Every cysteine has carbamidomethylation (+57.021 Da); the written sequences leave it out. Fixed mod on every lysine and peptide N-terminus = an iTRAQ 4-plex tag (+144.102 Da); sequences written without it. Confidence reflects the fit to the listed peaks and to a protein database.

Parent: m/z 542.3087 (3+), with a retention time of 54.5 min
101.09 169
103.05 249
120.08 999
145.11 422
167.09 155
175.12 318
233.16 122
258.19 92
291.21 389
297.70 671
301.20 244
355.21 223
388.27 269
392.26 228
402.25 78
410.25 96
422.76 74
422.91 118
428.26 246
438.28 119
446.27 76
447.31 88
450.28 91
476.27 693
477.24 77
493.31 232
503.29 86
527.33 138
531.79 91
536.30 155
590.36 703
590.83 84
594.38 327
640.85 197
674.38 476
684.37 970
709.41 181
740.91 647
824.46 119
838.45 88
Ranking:
#1 ISTVELEDFKR | 0.99
PTMs: only the fixed ones | Molecular formula: C67[13C]6H121N17[15N]2O22 | Theoretical neutral mass: 1623.9076 Da | Error: -2.0 ppm | Intensity explained: 60% | Cleavages seen: 9 of 10 | Taxon: Homo sapiens | Measured neutral mass: 1623.904 Da | Order not shown by the fragments: V4-E5
Peaks accounted for:
101.09 169 none
103.05 249 none
120.08 999 immonium F
145.11 422 tag ion
167.09 155 none
175.12 318 y1
233.16 122 none
258.19 92 b1
291.21 389 none
297.70 671 y3 2+
301.20 244 none
355.21 223 y4 2+
388.27 269 none
392.26 228 none
402.25 78 none
410.25 96 none
422.76 74 none
422.91 118 none
428.26 246 b3-H2O
438.28 119 none
446.27 76 b3
447.31 88 y2
450.28 91 none
476.27 693 y6 2+
477.24 77 none
493.31 232 none
503.29 86 none
527.33 138 b4-H2O
531.79 91 y7-H2O 2+
536.30 155 parent-H2O 3+
590.36 703 none
590.83 84 none
594.38 327 y3
640.85 197 y9 2+
674.38 476 b5
684.37 970 y10 2+
709.41 181 y4
740.91 647 none
824.46 119 none
838.45 88 y5

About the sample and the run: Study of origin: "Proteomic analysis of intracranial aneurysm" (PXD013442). Derived from Homo sapiens. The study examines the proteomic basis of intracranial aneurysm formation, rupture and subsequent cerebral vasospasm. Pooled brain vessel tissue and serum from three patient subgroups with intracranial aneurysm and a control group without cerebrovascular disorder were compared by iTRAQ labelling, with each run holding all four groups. Recorded for this sample: material: brain vessel tissue; groups in itraq mix: control and three intracranial aneurysm subgroups (pooled). Peptides were produced with trypsin as the protease. How were the spectra acquired? On LTQ Orbitrap, using HCD.